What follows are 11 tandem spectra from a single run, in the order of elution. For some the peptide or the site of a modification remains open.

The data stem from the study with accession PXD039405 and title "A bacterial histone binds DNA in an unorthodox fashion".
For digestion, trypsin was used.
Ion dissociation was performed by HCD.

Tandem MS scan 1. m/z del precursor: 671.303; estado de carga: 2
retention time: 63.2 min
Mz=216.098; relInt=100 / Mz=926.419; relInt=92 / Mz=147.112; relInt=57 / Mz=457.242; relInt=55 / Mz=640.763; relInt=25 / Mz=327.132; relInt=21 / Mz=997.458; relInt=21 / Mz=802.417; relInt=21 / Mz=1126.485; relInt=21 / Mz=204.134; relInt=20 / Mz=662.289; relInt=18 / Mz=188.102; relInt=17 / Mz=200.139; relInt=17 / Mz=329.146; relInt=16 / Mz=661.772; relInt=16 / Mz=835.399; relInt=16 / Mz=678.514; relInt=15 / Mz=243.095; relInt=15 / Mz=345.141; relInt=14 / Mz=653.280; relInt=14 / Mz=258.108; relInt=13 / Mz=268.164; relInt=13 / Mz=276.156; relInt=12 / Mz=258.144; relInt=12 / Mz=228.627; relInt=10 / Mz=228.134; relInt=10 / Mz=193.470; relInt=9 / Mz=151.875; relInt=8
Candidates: {"NTEAPFSPEAEK with a sodium ion in place of a proton (+21.982 Da); the site is not settled": "40%", "something else": "60%"}
Peak annotations: {"147.112": "y1", "276.156": "y2", "926.419": "y8", "997.458": "y9", "1126.485": "y10", "216.098": "b2", "345.141": "b3", "258.144": "y2-H2O", "327.132": "b3-H2O", "188.102": "a2", "662.289": "parent-H2O 2+"}

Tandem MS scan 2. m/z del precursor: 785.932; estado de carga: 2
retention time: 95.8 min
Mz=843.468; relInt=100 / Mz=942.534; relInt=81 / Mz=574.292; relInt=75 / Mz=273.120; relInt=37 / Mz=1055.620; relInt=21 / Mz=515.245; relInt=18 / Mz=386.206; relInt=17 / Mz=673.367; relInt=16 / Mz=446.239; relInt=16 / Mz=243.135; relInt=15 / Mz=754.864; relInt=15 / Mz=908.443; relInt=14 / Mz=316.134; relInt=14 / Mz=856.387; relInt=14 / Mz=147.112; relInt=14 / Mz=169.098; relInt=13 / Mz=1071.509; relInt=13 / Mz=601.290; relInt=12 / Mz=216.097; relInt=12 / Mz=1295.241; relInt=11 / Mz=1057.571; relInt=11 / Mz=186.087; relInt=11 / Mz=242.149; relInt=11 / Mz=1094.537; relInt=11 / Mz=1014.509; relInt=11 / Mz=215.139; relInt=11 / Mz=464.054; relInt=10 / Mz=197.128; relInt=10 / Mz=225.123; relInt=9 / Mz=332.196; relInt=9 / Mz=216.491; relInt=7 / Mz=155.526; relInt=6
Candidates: {"IESGQIVGLVGANGAGK isolated at M+1": "99%"}
Peak annotations: {"147.112": "y1", "332.196": "y4", "446.239": "y5", "574.292": "y7", "673.367": "y8", "843.468": "y10", "942.534": "y11", "1055.620": "y12", "243.135": "b2", "515.245": "b5", "225.123": "b2-H2O", "215.139": "a2", "186.087": "internal-GQ", "242.149": "internal-QI", "273.120": "internal-SGQ", "386.206": "internal-SGQI"}

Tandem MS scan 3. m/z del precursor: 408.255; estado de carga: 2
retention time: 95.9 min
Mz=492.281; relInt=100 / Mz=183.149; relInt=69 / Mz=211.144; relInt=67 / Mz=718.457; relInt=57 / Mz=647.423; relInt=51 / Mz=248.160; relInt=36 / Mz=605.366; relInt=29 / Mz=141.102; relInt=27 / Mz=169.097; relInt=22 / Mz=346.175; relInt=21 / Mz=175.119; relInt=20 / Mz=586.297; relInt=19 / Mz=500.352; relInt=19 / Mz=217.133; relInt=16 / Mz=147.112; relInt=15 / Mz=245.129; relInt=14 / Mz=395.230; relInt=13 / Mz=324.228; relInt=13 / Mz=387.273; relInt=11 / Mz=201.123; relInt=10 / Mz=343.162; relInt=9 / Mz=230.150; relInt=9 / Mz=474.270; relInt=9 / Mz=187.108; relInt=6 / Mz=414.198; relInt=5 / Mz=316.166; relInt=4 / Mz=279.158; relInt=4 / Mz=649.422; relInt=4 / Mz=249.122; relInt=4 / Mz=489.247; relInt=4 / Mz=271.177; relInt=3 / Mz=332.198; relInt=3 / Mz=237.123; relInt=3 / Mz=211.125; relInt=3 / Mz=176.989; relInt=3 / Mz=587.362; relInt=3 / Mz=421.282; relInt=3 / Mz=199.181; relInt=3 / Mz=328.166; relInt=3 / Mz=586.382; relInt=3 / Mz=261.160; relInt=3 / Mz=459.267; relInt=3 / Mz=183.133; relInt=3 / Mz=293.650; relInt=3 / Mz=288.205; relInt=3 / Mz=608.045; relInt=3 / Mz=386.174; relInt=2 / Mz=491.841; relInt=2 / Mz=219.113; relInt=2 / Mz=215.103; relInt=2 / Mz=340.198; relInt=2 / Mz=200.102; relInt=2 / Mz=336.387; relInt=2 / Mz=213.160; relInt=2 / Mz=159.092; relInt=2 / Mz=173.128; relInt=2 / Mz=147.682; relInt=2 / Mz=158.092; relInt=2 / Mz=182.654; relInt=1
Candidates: {"PLIPFTK": "99%"}
Peak annotations: {"147.112": "y1", "248.160": "y2", "395.230": "y3", "492.281": "y4", "605.366": "y5", "718.457": "y6", "211.144": "b2", "324.228": "b3", "421.282": "b4", "230.150": "y2-H2O", "474.270": "y4-H2O", "587.362": "y5-H2O", "183.149": "a2", "217.133": "internal-PF-CO", "245.129": "internal-PF", "249.122": "internal-FT", "328.166": "internal-PFT-H2O", "346.175": "internal-PFT"}

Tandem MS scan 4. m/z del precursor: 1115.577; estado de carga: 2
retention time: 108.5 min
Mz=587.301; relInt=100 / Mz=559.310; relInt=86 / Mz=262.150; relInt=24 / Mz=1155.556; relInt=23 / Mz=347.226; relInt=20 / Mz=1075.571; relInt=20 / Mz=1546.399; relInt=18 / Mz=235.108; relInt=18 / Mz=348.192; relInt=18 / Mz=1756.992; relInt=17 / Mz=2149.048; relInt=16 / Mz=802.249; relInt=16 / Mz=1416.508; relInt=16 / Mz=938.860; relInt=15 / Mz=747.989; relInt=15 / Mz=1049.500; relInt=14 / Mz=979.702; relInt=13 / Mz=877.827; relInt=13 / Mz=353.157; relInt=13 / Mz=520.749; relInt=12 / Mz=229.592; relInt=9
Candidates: {"SFIVENSHQITVDSLPDSIK isolated at M+1": "60%", "something else": "40%"}
Peak annotations: {"347.226": "y3", "559.310": "y5", "235.108": "b2", "348.192": "b3", "353.157": "internal-SHQ"}

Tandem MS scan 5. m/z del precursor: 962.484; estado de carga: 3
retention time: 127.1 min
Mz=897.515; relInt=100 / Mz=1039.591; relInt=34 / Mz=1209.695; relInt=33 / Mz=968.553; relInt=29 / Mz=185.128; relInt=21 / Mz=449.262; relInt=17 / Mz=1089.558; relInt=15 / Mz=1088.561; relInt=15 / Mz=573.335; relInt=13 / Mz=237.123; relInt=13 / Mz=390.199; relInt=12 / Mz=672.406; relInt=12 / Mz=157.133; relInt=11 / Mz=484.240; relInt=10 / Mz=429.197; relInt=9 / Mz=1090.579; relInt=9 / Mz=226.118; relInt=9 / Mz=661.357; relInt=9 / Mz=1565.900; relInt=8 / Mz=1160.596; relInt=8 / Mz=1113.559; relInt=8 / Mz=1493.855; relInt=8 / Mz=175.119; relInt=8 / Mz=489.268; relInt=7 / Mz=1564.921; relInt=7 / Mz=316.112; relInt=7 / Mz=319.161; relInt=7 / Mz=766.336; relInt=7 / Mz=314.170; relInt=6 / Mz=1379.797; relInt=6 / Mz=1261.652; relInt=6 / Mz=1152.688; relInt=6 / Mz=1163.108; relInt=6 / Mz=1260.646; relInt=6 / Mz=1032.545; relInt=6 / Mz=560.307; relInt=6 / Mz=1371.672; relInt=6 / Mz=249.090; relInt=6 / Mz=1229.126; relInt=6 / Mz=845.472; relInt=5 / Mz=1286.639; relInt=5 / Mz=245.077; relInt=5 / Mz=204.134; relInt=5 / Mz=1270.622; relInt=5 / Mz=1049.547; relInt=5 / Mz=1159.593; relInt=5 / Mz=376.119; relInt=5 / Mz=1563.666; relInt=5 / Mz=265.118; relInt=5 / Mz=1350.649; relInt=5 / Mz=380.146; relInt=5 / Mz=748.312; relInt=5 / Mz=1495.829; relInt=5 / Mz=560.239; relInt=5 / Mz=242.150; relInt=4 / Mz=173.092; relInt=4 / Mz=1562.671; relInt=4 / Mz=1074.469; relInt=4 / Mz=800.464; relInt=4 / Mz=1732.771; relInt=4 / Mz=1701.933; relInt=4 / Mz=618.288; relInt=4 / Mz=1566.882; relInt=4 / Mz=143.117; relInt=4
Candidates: {"LAEDMVETMYHANGIGLAAPQVGELVR isolated at M+1": "99%"}
Peak annotations: {"175.119": "y1", "573.335": "y5", "672.406": "y6", "800.464": "y7", "897.515": "y8", "449.262": "y8 2+", "968.553": "y9", "1039.591": "y10", "1152.688": "y11", "1209.695": "y12", "1379.797": "y14", "1493.855": "y15", "1701.933": "y17", "1113.559": "y21 2+", "1163.108": "y22 2+", "1350.649": "y25 2+", "185.128": "b2", "314.170": "b3", "429.197": "b4", "560.239": "b5", "1562.671": "b14", "1732.771": "b16", "157.133": "a2", "226.118": "internal-PQ", "242.150": "internal-GLA", "245.077": "internal-ED", "316.112": "internal-AED", "376.119": "internal-EDM", "1563.666": "b14 isotope"}

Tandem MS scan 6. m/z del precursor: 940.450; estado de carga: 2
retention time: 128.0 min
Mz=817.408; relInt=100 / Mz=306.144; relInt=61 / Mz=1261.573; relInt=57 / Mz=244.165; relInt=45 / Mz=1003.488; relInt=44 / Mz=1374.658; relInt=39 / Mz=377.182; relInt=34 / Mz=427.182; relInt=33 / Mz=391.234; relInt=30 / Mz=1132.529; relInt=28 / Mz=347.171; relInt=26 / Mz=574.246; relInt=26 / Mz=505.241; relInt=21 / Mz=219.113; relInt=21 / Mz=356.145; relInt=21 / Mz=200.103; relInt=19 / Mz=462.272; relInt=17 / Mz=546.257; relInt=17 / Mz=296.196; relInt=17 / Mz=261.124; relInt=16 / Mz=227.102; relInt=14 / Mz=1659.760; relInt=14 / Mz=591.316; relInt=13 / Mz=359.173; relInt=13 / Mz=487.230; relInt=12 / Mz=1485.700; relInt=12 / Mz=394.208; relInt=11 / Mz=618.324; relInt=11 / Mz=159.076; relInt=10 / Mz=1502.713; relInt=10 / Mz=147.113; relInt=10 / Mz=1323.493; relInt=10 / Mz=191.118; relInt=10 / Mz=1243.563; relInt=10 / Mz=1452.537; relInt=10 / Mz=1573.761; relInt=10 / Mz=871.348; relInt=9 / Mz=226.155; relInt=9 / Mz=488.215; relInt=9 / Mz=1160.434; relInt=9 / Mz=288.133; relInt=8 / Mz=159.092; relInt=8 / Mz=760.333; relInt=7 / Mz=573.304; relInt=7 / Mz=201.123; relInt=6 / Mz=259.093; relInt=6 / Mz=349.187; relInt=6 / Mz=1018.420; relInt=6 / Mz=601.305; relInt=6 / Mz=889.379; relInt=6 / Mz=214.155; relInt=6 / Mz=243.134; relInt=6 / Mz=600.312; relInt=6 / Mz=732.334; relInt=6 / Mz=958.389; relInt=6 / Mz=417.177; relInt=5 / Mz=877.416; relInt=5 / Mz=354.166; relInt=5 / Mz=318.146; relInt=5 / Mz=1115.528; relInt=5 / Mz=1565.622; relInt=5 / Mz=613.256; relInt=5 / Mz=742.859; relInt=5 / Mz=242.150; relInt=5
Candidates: {"SAFAQIEEWPEEAFPK isolated at M+1": "99%"}
Peak annotations: {"147.113": "y1", "244.165": "y2", "391.234": "y3", "462.272": "y4", "591.316": "y5", "817.408": "y7", "1003.488": "y8", "1132.529": "y9", "1261.573": "y10", "1374.658": "y11", "1502.713": "y12", "1573.761": "y13", "159.076": "b2", "306.144": "b3", "377.182": "b4", "505.241": "b5", "618.324": "b6", "226.155": "y2-H2O", "573.304": "y5-H2O", "1243.563": "y10-H2O", "1485.700": "y12-NH3", "742.859": "y12-H2O 2+", "288.133": "b3-H2O", "359.173": "b4-H2O", "487.230": "b5-H2O", "488.215": "b5-NH3", "600.312": "b6-H2O", "349.187": "a4", "191.118": "internal-AF-CO", "200.103": "internal-AQ", "214.155": "internal-QI-CO", "219.113": "internal-AF", "227.102": "internal-PE", "242.150": "internal-QI", "243.134": "internal-IE", "259.093": "internal-EE", "347.171": "internal-FAQ", "356.145": "internal-PEE", "427.182": "internal-PEEA", "159.092": "W immonium"}

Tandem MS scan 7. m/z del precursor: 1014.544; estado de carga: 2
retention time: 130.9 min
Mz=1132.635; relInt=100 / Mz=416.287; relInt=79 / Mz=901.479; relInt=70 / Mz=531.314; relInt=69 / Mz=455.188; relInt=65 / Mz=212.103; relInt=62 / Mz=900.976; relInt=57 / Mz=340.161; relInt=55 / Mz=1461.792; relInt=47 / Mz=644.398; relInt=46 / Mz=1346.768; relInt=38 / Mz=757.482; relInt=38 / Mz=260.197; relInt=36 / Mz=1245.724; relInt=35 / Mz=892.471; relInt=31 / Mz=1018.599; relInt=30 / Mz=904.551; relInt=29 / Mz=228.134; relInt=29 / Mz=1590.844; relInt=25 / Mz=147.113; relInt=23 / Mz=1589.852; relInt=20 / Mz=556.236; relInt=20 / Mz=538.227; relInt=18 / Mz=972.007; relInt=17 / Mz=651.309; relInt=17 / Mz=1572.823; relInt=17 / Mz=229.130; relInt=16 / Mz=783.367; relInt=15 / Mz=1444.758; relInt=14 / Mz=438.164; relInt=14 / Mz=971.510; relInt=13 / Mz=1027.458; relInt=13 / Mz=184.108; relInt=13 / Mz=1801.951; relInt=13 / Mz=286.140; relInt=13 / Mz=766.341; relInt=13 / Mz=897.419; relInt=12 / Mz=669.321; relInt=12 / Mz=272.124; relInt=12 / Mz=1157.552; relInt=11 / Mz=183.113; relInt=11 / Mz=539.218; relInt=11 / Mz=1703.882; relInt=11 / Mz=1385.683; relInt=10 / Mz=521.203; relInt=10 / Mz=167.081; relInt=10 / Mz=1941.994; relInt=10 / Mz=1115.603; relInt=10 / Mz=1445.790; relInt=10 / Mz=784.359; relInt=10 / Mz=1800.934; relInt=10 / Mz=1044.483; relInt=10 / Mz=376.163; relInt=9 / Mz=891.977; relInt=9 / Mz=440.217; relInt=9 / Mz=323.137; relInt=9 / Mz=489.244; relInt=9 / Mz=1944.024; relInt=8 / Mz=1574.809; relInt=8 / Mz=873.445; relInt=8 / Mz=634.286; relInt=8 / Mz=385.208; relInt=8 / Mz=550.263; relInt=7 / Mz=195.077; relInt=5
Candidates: {"LNPNQDTINNFLLN[Deamidated]GVIK": "99%"}
Peak annotations: {"147.113": "y1", "260.197": "y2", "416.287": "y4", "531.314": "y5", "644.398": "y6", "757.482": "y7", "904.551": "y8", "1018.599": "y9", "1132.635": "y10", "1245.724": "y11", "1346.768": "y12", "1461.792": "y13", "1589.852": "y14", "1703.882": "y15", "1800.934": "y16", "900.976": "y16 2+", "228.134": "b2", "783.367": "b7", "1115.603": "y10-NH3", "1444.758": "y13-NH3", "1572.823": "y14-NH3", "891.977": "y16-H2O 2+", "892.471": "y16-NH3 2+", "550.263": "b5-NH3", "766.341": "b7-NH3", "184.108": "internal-NP-CO", "212.103": "internal-NP", "272.124": "internal-N[Deamidated]GV", "286.140": "internal-LN[Deamidated]G", "340.161": "internal-PNQ", "376.163": "internal-NNF", "385.208": "internal-LN[Deamidated]GV", "455.188": "internal-PNQD", "489.244": "internal-INNF", "556.236": "internal-PNQDT", "669.321": "internal-PNQDTI", "901.479": "y16 2+ isotope", "1590.844": "y14 isotope", "1801.951": "y16 isotope"}

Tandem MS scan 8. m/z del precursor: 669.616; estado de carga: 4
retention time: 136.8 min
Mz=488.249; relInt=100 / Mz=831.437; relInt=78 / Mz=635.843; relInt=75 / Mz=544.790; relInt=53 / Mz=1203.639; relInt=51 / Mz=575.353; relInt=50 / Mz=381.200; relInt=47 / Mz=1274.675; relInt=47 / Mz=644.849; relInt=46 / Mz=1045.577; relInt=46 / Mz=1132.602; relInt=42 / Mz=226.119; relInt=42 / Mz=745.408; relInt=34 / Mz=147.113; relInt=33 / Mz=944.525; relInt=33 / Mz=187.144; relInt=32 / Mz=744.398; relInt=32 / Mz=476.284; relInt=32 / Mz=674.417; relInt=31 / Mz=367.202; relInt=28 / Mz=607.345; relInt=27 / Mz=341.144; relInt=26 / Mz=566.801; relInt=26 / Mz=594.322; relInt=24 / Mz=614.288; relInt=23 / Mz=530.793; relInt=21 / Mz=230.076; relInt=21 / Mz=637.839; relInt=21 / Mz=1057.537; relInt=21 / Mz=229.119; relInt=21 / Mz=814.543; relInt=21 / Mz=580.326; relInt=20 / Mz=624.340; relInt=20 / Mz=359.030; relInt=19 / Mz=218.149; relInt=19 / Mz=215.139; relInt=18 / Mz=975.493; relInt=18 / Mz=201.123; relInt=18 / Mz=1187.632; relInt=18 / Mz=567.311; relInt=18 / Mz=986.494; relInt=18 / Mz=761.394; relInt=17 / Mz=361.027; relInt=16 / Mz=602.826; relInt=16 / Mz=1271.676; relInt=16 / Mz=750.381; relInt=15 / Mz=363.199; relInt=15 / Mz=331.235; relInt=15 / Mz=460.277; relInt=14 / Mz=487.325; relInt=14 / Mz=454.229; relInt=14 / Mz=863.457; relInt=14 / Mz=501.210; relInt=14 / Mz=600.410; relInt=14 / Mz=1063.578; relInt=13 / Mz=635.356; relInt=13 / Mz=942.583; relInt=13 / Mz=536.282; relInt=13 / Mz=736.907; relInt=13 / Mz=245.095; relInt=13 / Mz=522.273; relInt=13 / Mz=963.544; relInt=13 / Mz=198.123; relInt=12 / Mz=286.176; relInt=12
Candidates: {"PQDLIGHVDLVTIAASTLSHFELAK": "99%"}
Peak annotations: {"147.113": "y1", "218.149": "y2", "331.235": "y3", "460.277": "y4", "607.345": "y5", "744.398": "y6", "831.437": "y7", "944.525": "y8", "1045.577": "y9", "1132.602": "y10", "566.801": "y10 2+", "1203.639": "y11", "1274.675": "y12", "637.839": "y12 2+", "226.119": "b2", "341.144": "b3", "454.229": "b4", "567.311": "b5", "624.340": "b6", "761.394": "b7", "381.200": "b7 2+", "975.493": "b9", "488.249": "b9 2+", "544.790": "b10 2+", "1187.632": "b11", "594.322": "b11 2+", "644.849": "b12 2+", "736.907": "b14 2+", "201.123": "y2-NH3", "536.282": "b10-NH3 2+", "1271.676": "b12-NH3", "635.843": "b12-H2O 2+", "198.123": "a2", "187.144": "internal-TI-CO", "215.139": "internal-TI", "229.119": "internal-DL", "286.176": "internal-TIA", "501.210": "internal-SHFE"}

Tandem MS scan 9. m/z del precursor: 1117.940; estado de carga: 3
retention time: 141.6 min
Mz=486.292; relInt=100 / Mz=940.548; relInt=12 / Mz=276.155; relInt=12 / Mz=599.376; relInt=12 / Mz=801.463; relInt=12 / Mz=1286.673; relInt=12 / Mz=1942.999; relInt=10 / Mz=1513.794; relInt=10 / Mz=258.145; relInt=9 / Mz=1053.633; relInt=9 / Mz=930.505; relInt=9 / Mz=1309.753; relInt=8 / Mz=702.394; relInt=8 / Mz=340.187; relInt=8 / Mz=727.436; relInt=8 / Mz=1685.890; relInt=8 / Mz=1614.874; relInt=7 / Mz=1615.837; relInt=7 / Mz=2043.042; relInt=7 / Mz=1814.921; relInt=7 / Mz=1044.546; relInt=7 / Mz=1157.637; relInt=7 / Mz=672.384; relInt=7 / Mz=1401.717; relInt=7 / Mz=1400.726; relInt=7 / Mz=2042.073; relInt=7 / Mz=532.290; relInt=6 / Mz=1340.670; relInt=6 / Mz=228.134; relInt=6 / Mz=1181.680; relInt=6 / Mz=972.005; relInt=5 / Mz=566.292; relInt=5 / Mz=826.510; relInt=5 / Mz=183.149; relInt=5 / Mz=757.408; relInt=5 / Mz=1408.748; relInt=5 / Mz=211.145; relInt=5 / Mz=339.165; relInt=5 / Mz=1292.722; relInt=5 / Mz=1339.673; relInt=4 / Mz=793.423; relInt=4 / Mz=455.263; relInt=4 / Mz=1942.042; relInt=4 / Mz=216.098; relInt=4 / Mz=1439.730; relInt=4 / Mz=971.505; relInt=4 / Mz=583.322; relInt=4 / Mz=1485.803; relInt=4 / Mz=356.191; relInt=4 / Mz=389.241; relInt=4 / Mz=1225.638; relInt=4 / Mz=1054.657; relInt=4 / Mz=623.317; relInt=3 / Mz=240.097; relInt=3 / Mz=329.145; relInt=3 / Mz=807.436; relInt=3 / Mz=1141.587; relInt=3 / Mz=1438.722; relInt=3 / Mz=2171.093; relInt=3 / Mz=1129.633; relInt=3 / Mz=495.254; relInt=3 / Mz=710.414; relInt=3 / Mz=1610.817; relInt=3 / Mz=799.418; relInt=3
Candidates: {"DRFIGLVENLENLTAEQVQQLNVQIPIEK isolated at M+1": "99%"}
Peak annotations: {"276.155": "y2", "389.241": "y3", "486.292": "y4", "599.376": "y5", "727.436": "y6", "826.510": "y7", "940.548": "y8", "1053.633": "y9", "1181.680": "y10", "1309.753": "y11", "532.290": "b4", "702.394": "b6", "801.463": "b7", "930.505": "b8", "1044.546": "b9", "1157.637": "b10", "1286.673": "b11", "1400.726": "b12", "1513.794": "b13", "757.408": "b13 2+", "1614.874": "b14", "1685.890": "b15", "1814.921": "b16", "1942.999": "b17", "972.005": "b17 2+", "2042.073": "b18", "258.145": "y2-H2O", "710.414": "y6-NH3", "1292.722": "y11-NH3", "799.418": "b14-NH3 2+", "1129.633": "a10", "1485.803": "a13", "183.149": "internal-IP-CO", "211.145": "internal-IP", "228.134": "internal-NL", "329.145": "internal-AEQ", "340.187": "internal-PIE", "356.191": "internal-QVQ", "455.263": "internal-QLNV"}

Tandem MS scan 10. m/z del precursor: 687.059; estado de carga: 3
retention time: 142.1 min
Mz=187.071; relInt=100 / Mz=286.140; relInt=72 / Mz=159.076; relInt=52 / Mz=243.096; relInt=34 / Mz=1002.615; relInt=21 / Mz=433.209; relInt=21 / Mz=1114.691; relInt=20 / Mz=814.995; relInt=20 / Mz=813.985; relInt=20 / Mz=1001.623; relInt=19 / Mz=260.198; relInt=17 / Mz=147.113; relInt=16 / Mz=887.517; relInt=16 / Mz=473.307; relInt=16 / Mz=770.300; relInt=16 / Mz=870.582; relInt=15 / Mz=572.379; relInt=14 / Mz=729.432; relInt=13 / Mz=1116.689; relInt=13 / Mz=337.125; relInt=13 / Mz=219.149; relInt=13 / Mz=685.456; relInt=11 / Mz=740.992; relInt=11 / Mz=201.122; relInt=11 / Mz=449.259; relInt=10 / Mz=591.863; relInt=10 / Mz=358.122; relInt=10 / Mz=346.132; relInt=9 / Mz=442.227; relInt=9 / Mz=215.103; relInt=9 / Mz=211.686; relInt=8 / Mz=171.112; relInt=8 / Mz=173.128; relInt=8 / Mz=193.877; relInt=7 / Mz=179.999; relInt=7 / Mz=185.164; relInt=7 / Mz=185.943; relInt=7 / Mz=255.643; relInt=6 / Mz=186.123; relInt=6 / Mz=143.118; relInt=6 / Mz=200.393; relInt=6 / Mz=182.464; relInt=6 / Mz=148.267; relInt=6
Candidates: {"DAVFGLDVQLMK[Carbamidomethyl]LVNVLK": "75%", "something else": "25%"}
Peak annotations: {"147.113": "y1", "260.198": "y2", "473.307": "y4", "572.379": "y5", "685.456": "y6", "870.582": "y7", "1001.623": "y8", "1114.691": "y9", "813.985": "y14 2+", "887.517": "y15 2+", "187.071": "b2", "286.140": "b3", "433.209": "b4", "159.076": "a2", "143.118": "internal-AV-CO", "171.112": "internal-AV", "215.103": "internal-DV"}

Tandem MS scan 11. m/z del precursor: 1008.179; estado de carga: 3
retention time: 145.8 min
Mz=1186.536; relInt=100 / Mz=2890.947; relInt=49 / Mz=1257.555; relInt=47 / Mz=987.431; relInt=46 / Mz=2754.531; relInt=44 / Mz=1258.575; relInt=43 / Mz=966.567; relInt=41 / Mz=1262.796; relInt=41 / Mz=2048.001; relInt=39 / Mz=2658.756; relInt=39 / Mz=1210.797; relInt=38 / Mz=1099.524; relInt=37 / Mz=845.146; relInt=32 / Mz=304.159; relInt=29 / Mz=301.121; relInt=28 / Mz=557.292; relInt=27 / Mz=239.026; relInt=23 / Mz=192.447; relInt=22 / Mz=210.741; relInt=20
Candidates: {"LVGGGEIQIVNQSVDAALASLQYFEDER isolated at M+1": "60%", "something else": "40%"}
Peak annotations: {"304.159": "y2", "1099.524": "y8", "1186.536": "y9", "1257.555": "y10", "966.567": "b10"}